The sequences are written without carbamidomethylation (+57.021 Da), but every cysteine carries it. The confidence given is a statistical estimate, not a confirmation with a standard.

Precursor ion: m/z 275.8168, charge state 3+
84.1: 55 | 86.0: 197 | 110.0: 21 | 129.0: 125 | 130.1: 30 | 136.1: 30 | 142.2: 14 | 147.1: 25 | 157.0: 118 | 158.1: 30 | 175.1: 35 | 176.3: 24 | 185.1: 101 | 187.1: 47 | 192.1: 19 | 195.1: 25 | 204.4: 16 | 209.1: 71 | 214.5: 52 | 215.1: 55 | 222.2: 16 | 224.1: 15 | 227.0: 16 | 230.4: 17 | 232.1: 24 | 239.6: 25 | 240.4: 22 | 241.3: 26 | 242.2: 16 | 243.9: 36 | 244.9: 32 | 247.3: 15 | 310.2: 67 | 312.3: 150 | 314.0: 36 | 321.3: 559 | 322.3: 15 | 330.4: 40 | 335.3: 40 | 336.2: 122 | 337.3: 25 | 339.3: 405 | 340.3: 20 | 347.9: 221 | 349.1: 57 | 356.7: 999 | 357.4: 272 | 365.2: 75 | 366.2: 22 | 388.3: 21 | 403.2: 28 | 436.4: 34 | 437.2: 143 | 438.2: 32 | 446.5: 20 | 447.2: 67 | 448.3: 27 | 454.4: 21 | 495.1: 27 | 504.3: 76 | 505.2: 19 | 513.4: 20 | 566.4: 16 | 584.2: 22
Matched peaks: y1 +K (147.1), y2 +Y (310.2), y3 +H (447.2), y4 +G (504.3), y5++ +H (321.3), y6++ +A (356.7), b2 +IA (185.1), y1-H2O (129.0), a2 (157.0), imm L/I (86.0), imm H (110.0), imm Y (136.1), y3 isotope (448.3), y4 isotope (505.2)
ID: IAHGHYK (0.99)
Mods: none
Chemical formula: C38H56N12O9
Monoisotopic mass: 824.4293 Da
Precursor error: -0.9 ppm
Taxon: Homo sapiens

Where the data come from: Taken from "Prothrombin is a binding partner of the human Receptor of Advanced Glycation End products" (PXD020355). The biological material was derived from Homo sapiens. Sample details: material: plasma; extract: pull-down eluate, SDS-PAGE gel band, trypsin and chymotrypsin in-gel digest; fraction: gel spot 5. The digestion used trypsin. How were the spectra acquired? On LTQ Orbitrap, using CID. Low-resolution MS/MS; allow 0.5 m/z on fragment masses.